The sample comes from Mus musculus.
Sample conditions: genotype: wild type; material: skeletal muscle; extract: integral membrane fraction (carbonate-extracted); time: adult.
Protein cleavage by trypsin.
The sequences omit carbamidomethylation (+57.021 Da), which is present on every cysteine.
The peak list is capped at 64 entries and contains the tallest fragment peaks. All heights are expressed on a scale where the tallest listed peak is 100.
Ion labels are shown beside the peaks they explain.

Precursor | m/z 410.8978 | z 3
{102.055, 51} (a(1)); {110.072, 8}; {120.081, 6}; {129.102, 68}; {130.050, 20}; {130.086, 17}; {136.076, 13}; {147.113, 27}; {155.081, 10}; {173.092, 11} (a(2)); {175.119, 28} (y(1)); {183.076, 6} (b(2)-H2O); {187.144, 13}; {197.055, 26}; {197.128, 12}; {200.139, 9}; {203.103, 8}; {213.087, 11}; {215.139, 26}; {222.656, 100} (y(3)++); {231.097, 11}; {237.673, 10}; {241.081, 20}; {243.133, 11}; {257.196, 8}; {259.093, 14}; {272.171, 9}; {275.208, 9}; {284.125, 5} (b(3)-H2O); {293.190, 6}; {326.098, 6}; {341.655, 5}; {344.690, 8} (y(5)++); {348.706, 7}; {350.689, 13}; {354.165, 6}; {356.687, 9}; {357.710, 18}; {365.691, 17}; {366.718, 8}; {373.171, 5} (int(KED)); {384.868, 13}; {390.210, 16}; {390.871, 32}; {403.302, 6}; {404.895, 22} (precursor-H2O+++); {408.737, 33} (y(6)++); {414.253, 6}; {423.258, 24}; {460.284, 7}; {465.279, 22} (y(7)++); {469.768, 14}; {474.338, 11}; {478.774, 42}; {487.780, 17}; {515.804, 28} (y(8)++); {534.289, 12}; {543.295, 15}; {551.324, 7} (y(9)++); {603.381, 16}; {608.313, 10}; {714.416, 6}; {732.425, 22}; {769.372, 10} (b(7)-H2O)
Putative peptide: EATLKEDLRR [0.99]
Modified residues: none
Calculated mass: 1229.6728 Da
Error: -1.0 ppm
Bonds covered: 7 of 9
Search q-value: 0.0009